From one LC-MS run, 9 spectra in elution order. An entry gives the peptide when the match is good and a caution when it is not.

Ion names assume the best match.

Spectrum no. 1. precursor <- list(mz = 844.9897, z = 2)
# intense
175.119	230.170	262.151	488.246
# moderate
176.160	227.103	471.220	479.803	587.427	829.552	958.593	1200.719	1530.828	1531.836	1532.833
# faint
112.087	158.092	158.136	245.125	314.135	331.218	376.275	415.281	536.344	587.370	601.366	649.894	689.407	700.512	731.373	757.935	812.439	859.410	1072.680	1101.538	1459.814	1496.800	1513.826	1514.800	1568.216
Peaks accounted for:
175.119,y1 +R
262.151,y2 +S
488.246,y4 +PE
859.410,y7 +ELE
1101.538,y9 +LE
587.427,b1 +[TMT6plex]-K[TMT6plex]
700.512,b2 +L
829.552,b3 +E
958.593,b4 +E
536.344,b5++ +L
1200.719,b6 +E
158.092,y1-NH3
245.125,y2-NH3
471.220,y4-NH3
227.103,int EP
314.135,int PES
112.087,imm. R-NH3
230.170,cleaved tag
Putative peptide: [TMT6plex]-K[TMT6plex]LEELEPESR selected as M+1
Conf.: firm, 99%
Alternative assignments: nothing close
Explained intensity: 71% | Protein: Large ribosomal subunit protein mL54 (Mrpl54, Q9CPW3)

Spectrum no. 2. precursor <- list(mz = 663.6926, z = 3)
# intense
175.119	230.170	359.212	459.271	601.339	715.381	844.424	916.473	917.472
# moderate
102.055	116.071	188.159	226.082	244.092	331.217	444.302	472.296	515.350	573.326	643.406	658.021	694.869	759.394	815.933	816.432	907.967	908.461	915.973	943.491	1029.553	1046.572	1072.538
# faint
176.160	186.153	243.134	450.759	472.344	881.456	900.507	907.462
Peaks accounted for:
175.119,y1 +R
459.271,y5++
1046.572,y6 +E
573.326,y7++ +V
694.869,y9++ +NE
759.394,y10++ +E
815.933,y11++ +L
359.212,b1 +[TMT6plex]-E
472.296,b2 +L
601.339,b3 +E
715.381,b4 +N
844.424,b5 +E
943.491,b6 +V
1072.538,b7 +E
515.350,y2-NH3
643.406,y3-NH3
900.507,y5-NH3
450.759,y5-NH3++
1029.553,y6-NH3
331.217,a1
444.302,a2
816.432,a5
658.021,precursor-NH3+++
226.082,int EN-H2O
243.134,int LE
244.092,int EN
102.055,imm. E
230.170,cleaved tag
Putative peptide: [TMT6plex]-ELENEVENE[Methyl]QK[TMT6plex]R
Conf.: good, 85%
Alternative assignments: other [speculative, 15%]
Explained intensity: 77%

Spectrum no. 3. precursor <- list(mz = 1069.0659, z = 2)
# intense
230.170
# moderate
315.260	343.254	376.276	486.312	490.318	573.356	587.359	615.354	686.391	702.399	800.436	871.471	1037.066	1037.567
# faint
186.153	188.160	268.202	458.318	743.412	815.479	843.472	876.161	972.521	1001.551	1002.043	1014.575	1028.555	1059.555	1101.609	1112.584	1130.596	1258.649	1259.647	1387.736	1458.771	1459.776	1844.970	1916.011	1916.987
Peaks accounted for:
376.276,y1 +K[TMT6plex]
490.318,y2 +N
343.254,b1 +[TMT6plex]-L
486.312,b2 +E[Methyl]
615.354,b3 +E
686.391,b4 +A
743.412,b5 +G
800.436,b6 +G
871.471,b7 +A
972.521,b8 +T
1059.555,b9 +S
1130.596,b10 +A
1258.649,b11 +Q
573.356,y3-CH4SO
815.479,y5-CH4SO
1014.575,y7-CH4SO
1101.609,y8-CH4SO
1387.736,y12-CH4SO
1458.771,y13-CH4SO
1112.584,b10-H2O
315.260,a1
458.318,a2
587.359,a3
843.472,a7
1037.066,precursor-CH4SO++
230.170,cleaved tag
1037.567,precursor-CH4SO++ M+1
1259.647,b11 M+1
1459.776,y13-CH4SO M+1
Putative peptide: [TMT6plex]-LE[Methyl]EAGGATSAQVE[Methyl]M[Oxidation]NK[TMT6plex]
Conf.: good, 90%
Alternative assignments: nothing close
Explained intensity: 89% | Protein: Myosin-8 (Myh8, P13542)

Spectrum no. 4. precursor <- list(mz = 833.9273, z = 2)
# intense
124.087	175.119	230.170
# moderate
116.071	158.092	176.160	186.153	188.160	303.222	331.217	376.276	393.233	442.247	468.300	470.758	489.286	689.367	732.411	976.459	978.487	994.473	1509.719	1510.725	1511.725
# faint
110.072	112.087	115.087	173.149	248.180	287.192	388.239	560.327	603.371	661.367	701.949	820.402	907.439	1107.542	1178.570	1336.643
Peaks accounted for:
175.119,y1 +R
978.487,y8
1178.570,y10 +AE
1336.643,y12 +GT
331.217,b1 +[TMT6plex]-T
388.239,b2 +G
489.286,b3 +T
560.327,b4 +A
689.367,b5 +E
820.402,b6 +M
907.439,b7 +S
994.473,b8 +S
158.092,y1-NH3
976.459,b8-H2O
303.222,a1
112.087,imm. R-NH3
230.170,cleaved tag
Putative peptide: [TMT6plex]-TGTAEMSSILEE[Methyl]R
Conf.: tentative, 45%
Alternative assignments: [TMT6plex]-TGTAEMSSILE[Methyl]ER [tentative, 45%]
The peaks do not settle the modification site.
Protein: ATP synthase F(1) complex subunit alpha, mitochondrial (Atp5f1a, Q03265)

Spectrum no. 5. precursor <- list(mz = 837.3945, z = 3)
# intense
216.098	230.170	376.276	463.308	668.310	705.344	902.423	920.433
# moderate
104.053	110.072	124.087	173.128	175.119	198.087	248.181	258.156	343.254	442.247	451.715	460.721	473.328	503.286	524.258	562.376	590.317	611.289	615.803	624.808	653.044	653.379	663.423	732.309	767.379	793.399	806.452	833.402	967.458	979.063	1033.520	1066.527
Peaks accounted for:
175.119,y1 +R
732.309,y6
902.423,y8 +AV
451.715,y8++
343.254,b1 +[TMT6plex]-L
503.286,b2 +C[Carbamidomethyl]
590.317,b3 +S
705.344,b4 +D
833.402,b5 +Q
920.433,b6 +S
1033.520,b7 +L
258.156,y2-CH4SO
524.258,y4-CH4SO
611.289,y5-CH4SO
668.310,y6-CH4SO
767.379,y7-CH4SO
967.458,y9-CH4SO
1066.527,y10-CH4SO
104.053,imm. M
110.072,imm. H
230.170,cleaved tag
Putative peptide: [TMT6plex]-LC[Carbamidomethyl]SDQSLNTMVEAVGSHEM[Oxidation]R selected as M+1
Conf.: good, 90%
Alternative assignments: nothing close
Explained intensity: 57% | Protein: Perilipin-4 (Plin4, O88492)

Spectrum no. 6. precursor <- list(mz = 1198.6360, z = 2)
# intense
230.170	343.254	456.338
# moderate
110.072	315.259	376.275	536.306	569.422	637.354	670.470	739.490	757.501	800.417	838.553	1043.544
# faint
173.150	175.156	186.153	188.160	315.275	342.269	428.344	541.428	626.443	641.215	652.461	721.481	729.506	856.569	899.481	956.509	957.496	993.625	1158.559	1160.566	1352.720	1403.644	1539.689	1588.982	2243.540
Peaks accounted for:
376.275,y1 +K[TMT6plex]
536.306,y2 +C[Carbamidomethyl]
637.354,y3 +T
800.417,y4 +Y
899.481,y5 +V
956.509,y6 +G
1043.544,y7 +S
1158.559,y8 +D
1539.689,y11 +HED
343.254,b1 +[TMT6plex]-L
456.338,b2 +L
569.422,b3 +L
670.470,b4 +T
757.501,b5 +S
856.569,b6 +V
993.625,b7 +H
1352.720,b10 +EDD
652.461,b4-H2O
739.490,b5-H2O
838.553,b6-H2O
315.259,a1
428.344,a2
541.428,a3
729.506,a5
110.072,imm. H
230.170,cleaved tag
Putative peptide: [TMT6plex]-LLLTSVHEDDSGVYTC[Carbamidomethyl]K[TMT6plex] selected as M+1
Conf.: firm, 99%
Alternative assignments: nothing close
Explained intensity: 92% | Protein: Striated muscle-specific serine/threonine-protein kinase (Speg, Q62407)

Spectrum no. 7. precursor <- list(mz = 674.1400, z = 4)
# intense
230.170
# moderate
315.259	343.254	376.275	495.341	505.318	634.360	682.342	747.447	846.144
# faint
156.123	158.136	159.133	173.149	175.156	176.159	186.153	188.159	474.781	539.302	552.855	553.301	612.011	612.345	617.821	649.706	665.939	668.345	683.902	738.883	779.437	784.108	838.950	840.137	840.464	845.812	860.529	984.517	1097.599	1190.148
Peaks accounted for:
376.275,y1 +K[TMT6plex]
505.318,y2 +E
634.360,y3 +E
747.447,y4 +L
860.529,y5 +L
665.939,y7++ +IK[TMT6plex]
553.301,b5++
617.821,b6++ +E
682.342,b7++ +E
738.883,b8++ +I
612.011,b9+++ +K[TMT6plex]
649.706,b10+++ +L
230.170,cleaved tag
612.345,b9+++ M+1
Putative peptide: [TMT6plex]-ED[Dehydrated]K[TMT6plex]YEEEIK[TMT6plex]LLEEK[TMT6plex]
Conf.: fair, 65%
Alternative assignments: [TMT6plex]-E[Dehydrated]DK[TMT6plex]YEEEIK[TMT6plex]LLEEK[TMT6plex] [speculative, 10%]; [TMT6plex]-EDK[TMT6plex]YE[Dehydrated]EEIK[TMT6plex]LLEEK[TMT6plex] [speculative, 10%]; other [speculative, 15%]
The peaks do not settle the modification site.
Protein: Tropomyosin beta chain (Tpm2, P58774)

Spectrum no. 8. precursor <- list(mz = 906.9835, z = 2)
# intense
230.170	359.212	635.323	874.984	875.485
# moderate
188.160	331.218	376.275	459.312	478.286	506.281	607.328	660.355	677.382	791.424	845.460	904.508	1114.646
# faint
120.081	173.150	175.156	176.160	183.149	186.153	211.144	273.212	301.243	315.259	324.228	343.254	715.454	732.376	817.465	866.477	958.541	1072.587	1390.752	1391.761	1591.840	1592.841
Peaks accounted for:
376.275,y1 +K[TMT6plex]
359.212,b1 +[TMT6plex]-E
506.281,b2 +F
635.323,b3 +E
732.376,b4 +P
845.460,b5 +L
958.541,b6 +L
1072.587,b7 +N
459.312,y2-CH4SO
677.382,y3-CH4SO
791.424,y4-CH4SO
904.508,y5-CH4SO
1114.646,y7-CH4SO
1390.752,y9-CH4SO
331.218,a1
478.286,a2
607.328,a3
817.465,a5
874.984,precursor-CH4SO++
183.149,int PL-CO
211.144,int PL
324.228,int PLL
120.081,imm. F
230.170,cleaved tag
875.485,precursor-CH4SO++ M+1
1391.761,y9-CH4SO M+1
Putative peptide: [TMT6plex]-EFEPLLNW[Dioxidation]M[Oxidation]K[TMT6plex]
Conf.: good, 90%
Alternative assignments: nothing close
Explained intensity: 86% | Protein: Endoplasmin (Hsp90b1, P08113)

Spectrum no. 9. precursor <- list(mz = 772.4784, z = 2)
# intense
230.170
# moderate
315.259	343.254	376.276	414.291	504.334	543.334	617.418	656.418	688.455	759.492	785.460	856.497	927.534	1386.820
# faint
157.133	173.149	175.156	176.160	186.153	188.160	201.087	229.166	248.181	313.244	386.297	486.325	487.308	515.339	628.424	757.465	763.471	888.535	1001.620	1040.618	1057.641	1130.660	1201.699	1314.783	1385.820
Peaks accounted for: -
Putative peptide: none found

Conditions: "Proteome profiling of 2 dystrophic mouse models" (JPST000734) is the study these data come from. The origin of the sample is Mus musculus. Protease for the digest: trypsin. The instrument was Q Exactive, and the fragmentation method was HCD.